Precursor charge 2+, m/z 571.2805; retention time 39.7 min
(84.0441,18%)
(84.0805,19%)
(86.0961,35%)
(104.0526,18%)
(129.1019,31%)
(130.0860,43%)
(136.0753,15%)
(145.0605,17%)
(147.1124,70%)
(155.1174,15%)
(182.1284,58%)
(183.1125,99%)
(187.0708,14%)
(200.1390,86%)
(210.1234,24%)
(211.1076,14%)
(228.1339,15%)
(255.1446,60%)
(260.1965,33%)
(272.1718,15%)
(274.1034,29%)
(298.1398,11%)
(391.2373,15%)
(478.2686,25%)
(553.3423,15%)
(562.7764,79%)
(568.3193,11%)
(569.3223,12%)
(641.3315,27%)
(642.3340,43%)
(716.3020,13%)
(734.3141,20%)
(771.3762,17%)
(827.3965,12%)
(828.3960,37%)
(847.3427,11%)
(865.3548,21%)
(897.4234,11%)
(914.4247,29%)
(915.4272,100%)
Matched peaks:
200.1390,a2+
147.1124,y1+
130.0860,y1-NH3+
86.0961,imm L/I
260.1965,y2+
129.1019,y1-H2O+
274.1034,int(SGE)
914.4247,y8+
641.3315,y5+
478.2686,y4+
210.1234,b2-H2O+
84.0805,imm K-NH3
104.0526,imm M
84.0441,imm E-H2O
145.0605,int(SG)
391.2373,y3+
228.1339,b2+
136.0753,imm Y
211.1076,b2-NH3+
187.0708,int(GE)
827.3965,y7+
298.1398,b3-NH3+
First choice: QVSGEYSMIK [very high]
Modifications: none
Chemical formula: C49H80N12O17S
Theoretical neutral mass: 1140.5485 Da
Error: -1.8 ppm
Share of listed intensity explained: 48%
Backbone bonds with an ion: 7 of 9
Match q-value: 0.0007
Order taken from the database: Q1-V2, G4-E5

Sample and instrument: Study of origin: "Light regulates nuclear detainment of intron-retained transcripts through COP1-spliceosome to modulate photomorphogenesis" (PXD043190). Sample organism: Arabidopsis thaliana. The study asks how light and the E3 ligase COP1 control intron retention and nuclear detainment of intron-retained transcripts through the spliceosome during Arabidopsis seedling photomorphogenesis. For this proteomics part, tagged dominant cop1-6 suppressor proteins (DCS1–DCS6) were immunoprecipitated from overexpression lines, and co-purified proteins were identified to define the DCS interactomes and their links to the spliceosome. Sample conditions: genotype: DCS2 overexpression (YFP tag); treatment: immunoprecipitation bait DCS2 (YFP tag). The enzyme used for digestion was trypsin. Acquired on Orbitrap Fusion with HCD.